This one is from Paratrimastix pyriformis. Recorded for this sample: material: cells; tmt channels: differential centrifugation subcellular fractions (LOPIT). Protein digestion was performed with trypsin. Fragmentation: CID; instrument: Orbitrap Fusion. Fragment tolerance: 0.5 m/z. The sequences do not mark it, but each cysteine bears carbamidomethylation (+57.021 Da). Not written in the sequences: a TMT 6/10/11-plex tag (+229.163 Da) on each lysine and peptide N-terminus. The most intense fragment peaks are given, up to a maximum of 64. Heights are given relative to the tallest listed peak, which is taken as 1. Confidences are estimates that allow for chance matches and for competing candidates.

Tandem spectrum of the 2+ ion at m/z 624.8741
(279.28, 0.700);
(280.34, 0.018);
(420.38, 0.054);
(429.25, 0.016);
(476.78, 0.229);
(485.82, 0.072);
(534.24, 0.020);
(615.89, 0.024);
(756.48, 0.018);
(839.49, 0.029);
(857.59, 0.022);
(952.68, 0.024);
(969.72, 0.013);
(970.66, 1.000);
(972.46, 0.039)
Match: GIVGTVTIPY [highly likely]
Precursor error: +0.7 ppm
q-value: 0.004
Protein's organism: Paratrimastix pyriformis
Termini: one end was not made by the enzyme
Order not fixed by the main ion series: G1-V6, P9-Y10
Assigned peaks: [(970.66, "b8"), (279.28, "y2"), (839.49, "b7-H2O"), (615.89, "precursor-H2O^2+"), (952.68, "b8-H2O"), (857.59, "b7"), (756.48, "b6")]